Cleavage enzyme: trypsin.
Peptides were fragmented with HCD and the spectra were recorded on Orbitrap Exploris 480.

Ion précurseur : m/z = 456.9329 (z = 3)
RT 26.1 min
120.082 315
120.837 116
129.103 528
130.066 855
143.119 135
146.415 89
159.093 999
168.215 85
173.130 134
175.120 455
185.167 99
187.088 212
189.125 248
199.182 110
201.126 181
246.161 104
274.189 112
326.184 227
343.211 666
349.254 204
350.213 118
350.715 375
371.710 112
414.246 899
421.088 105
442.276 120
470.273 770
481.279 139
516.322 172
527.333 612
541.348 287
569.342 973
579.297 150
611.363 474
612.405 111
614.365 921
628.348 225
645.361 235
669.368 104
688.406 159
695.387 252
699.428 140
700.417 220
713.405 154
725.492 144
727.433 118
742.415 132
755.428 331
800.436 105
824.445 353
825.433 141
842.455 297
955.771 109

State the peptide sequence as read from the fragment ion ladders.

The neutral mass calculated from the precursor m/z 456.9329 and charge 3+ is 1367.777 Da.

y fragments, read from the C-terminus, starting with one water and one proton (19.018):
y1 175.120: +156.102 = R
y2 246.161: +71.041 = A
y3 343.211: +97.050 = P
y4 414.246: +71.035 = A
y5 527.333: +113.087 = L/I
y6 614.365: +87.032 = S
y7 800.436: +186.071 = W
Beyond the last y ion, up to the whole peptide (MH+): 568.35 = an unread stretch

Reading the b ions from the N-terminus, with a proton (1.007) as the start:
b? 470.273: +469.266 = an unread stretch
b? 569.342: +99.069 = V
b? 755.428: +186.086 = W
b? 842.455: +87.027 = S

The steps fix [gap 469.266]VWSLAPAR, where a mass stands for residues that they leave open. Mass does not tell L from I, so L stands for either.

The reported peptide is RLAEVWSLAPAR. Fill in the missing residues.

469.266 Da is RLAE, whose residues add up to 469.265.
Peptide mass: 1367.767 Da (calculated).

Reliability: very strong, 99%
Explained peaks: {"imm(W)": 159.093, "internal SL-CO": 173.130, "y1": 175.120, "internal SL": 201.126, "y2": 246.161, "y3-NH3": 326.184, "y3": 343.211, "y4": 414.246, "a4": 442.276, "b4": 470.273, "y5": 527.333, "a5": 541.348, "b5": 569.342, "y6": 614.365, "a6": 727.433, "b6": 755.428, "y7": 800.436, "b7-H2O": 824.445, "b7-NH3": 825.433, "b7": 842.455}